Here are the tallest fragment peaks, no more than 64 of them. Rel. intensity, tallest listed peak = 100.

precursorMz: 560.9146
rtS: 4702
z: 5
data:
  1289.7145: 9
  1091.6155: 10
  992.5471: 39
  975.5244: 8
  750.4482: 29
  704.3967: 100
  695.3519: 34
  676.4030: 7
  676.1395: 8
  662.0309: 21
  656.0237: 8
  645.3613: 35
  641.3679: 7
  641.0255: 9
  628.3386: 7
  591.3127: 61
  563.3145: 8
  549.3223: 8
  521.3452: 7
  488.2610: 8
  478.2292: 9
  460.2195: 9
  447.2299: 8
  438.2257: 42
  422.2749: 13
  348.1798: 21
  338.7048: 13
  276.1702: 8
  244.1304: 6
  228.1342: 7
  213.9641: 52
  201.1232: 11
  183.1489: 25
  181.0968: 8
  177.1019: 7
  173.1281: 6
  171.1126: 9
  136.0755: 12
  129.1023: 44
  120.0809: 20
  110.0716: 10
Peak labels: 422.2749 (y3) | 521.3452 (y4) | 750.4482 (y6) | 992.5471 (y8) | 1091.6155 (y9) | 1289.7145 (y11) | 645.3613 (y11^2+) | 662.0309 (y17^3+) | 478.2292 (b4) | 591.3127 (b5) | 704.3967 (b6) | 129.1023 (y1-H2O) | 975.5244 (y8-NH3) | 488.2610 (y8-NH3^2+) | 460.2195 (b4-H2O) | 563.3145 (a5) | 676.4030 (a6) | 173.1281 (internal SL-CO) | 201.1232 (internal SL) | 228.1342 (internal QV) | 244.1304 (internal DK) | 276.1702 (internal KF) | 695.3519 (internal PLHSLM[Oxidation]) | 110.0716 (immonium H) | 120.0809 (immonium F)
Sequence: SDKFLIIPLHSLM[Oxidation]PTVNQTQVFKK (0.90)
Elemental formula: C129H210N32O35S | Theoretical neutral mass: 2799.5357 Da | Backbone bonds with an ion: 10 of 23 | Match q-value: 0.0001 | Precursor neutral mass: 2799.537 Da

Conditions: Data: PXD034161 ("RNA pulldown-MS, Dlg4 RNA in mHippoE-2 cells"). Sample organism: Mus musculus. Recorded for this sample: strain: mHippoE-2; material: hippocampal cell line lysate; extract: RNA pulldown, streptavidin-agarose, biotin elution. Digestion enzyme: trypsin. Acquisition was done on Q Exactive HF.